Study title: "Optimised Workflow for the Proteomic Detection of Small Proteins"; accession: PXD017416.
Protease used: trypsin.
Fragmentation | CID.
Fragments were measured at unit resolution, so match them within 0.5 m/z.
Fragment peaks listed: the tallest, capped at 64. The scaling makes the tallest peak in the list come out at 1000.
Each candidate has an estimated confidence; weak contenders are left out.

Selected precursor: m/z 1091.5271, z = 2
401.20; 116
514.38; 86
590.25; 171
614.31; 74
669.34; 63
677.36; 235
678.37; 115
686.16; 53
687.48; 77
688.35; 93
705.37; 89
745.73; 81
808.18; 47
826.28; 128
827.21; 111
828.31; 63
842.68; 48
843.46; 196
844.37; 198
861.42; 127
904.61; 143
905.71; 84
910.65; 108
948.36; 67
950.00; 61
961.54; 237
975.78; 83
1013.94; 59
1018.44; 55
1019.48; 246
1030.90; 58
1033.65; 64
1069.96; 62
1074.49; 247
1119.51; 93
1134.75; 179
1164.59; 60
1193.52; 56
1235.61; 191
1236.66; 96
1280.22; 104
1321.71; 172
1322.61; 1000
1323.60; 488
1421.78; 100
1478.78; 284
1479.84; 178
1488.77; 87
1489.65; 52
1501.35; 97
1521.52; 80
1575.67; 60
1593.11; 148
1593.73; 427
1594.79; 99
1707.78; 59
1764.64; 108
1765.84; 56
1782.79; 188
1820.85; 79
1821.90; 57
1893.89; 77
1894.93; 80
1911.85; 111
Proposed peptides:
- FNTNINGVSTDN[+0.9840]GGLYIEPR	0.90
Mass error: +2.7 ppm | Explained intensity: 52% | Neutral mass: 2181.040 Da | Stretches of unproven order: F1-T3, N4-I5, G13-L15, E18-R20
Peaks accounted for:
m/z 401.20: y3
m/z 514.38: y4
m/z 590.25: b5
m/z 677.36: y5
m/z 678.37: y5 M+1
m/z 686.16: b6-H2O
m/z 687.48: b6-NH3
m/z 843.46: b8-NH3
m/z 904.61: y8
m/z 905.71: y8 M+1
m/z 910.65: y17 2+
m/z 1019.48: y9
m/z 1134.75: y10
m/z 1235.61: y11
m/z 1236.66: y11 M+1
m/z 1322.61: y12
m/z 1323.60: y12 M+1
m/z 1421.78: y13
m/z 1478.78: y14
m/z 1479.84: y14 M+1
m/z 1488.77: b15-NH3
m/z 1489.65: b15-NH3 M+1
m/z 1575.67: y15-NH3
m/z 1893.89: b18-NH3
m/z 1894.93: b18-NH3 M+1